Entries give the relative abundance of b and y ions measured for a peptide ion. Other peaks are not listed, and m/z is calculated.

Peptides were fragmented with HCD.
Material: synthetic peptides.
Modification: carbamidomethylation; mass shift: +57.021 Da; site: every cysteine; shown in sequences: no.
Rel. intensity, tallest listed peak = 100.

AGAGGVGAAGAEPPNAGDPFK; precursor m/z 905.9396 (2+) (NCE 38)
(129.0659;11) "b2"
(147.1128;13) "y1"
(200.1030;10) "b3"
(257.1244;12) "b4"
(294.1812;14) "y2"
(314.1459;21) "b5"
(391.2340;60) "y3"
(413.2143;6) "b6"
(541.2729;7) "b8"
(563.2824;12) "y5"
(634.3195;14) "y6"
(748.3624;9) "y7"
(845.4152;24) "y8"
(942.4680;100) "y9"
(1199.5691;11) "y12"
(1270.6062;7) "y13"
(1398.6648;7) "y15"

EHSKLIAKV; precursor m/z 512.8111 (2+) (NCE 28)
(118.0863;3) "y1"
(246.1812;36) "y2"
(267.1088;63) "b2"
(317.2183;22) "y3"
(354.1408;8) "b3"
(430.3024;10) "y4"
(448.2898;40) "y8(2+)"
(454.2716;100) "b8(2+)"
(482.2358;5) "b4"
(543.3865;10) "y5"
(595.3198;11) "b5"
(671.4814;11) "y6"
(708.4039;19) "b6"
(758.5134;62) "y7"
(779.4410;33) "b7"
(907.5359;3) "b8"

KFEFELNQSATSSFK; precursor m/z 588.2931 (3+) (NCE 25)
(147.1128;7) "y1"
(276.1707;8) "b2"
(276.6445;1) "b4(2+)"
(285.1501;3) "y5(2+)"
(294.1812;8) "y2"
(320.6687;2) "y6(2+)"
(341.1658;4) "b5(2+)"
(364.1847;4) "y7(2+)"
(381.2133;11) "y3"
(397.7078;5) "b6(2+)"
(405.2133;22) "b3"
(428.2140;8) "y8(2+)"
(454.7292;15) "b7(2+)"
(468.2453;23) "y4"
(485.2354;9) "y9(2+)"
(518.7585;21) "b8(2+)"
(541.7775;2) "y10(2+)"
(552.2817;19) "b4"
(562.2745;14) "b9(2+)"
(569.2930;67) "y5"
(597.7931;1) "b10(2+)"
(606.2988;1) "y11(2+)"
(640.3301;83) "y6"
(648.3170;1) "b11(2+)"
(679.8329;1) "y12(2+)"
(681.3243;69) "b5"
(727.3621;100) "y7"
(735.3490;1) "b13(2+)"
(794.4083;48) "b6"
(808.8832;1) "b14(2+)"
(855.4207;21) "y8"
(908.4512;19) "b7"
(969.4636;7) "y9"
(1036.5098;5) "b8"
(1082.5476;1) "y10"
(1123.5419;1) "b9"
(1194.5790;1) "b10"